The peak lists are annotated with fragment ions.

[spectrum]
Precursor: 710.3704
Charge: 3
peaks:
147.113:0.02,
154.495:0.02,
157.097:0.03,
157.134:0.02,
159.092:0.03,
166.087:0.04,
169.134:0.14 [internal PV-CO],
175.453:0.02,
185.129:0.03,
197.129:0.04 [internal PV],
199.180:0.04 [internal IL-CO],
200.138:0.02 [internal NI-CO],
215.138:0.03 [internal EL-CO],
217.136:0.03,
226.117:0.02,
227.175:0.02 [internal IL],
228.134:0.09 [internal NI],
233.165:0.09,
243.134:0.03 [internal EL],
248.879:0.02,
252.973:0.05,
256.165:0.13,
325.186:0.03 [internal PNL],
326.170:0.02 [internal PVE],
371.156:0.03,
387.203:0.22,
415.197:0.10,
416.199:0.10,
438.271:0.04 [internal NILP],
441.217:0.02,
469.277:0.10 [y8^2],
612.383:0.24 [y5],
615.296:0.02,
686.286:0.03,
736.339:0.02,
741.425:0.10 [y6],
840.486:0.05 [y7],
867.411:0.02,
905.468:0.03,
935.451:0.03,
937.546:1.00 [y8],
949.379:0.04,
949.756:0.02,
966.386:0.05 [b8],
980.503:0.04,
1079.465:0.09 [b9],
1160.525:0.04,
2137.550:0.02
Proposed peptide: FSMDELENILPVEPNLLR
Confidence: very likely, 90%
Other candidates: nothing close
Modifications: none; Formula: C95H153N23O30S; Theoretical neutral mass: 2128.0874 Da; Bonds covered: 6 of 17; From protein: EF-hand domain-containing protein (NEMVEDRAFT_v1g240187, A7RRJ7); Position in protein: 73-90; Protein's organism: Nematostella vectensis; Measured neutral mass: 2128.089 Da

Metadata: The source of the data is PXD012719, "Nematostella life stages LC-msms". The sample was obtained from Nematostella vectensis. The digestion used trypsin. Instrument of acquisition: Q Exactive. Multiply charged fragments may be listed at their singly charged m/z, since the data were charge-deconvoluted.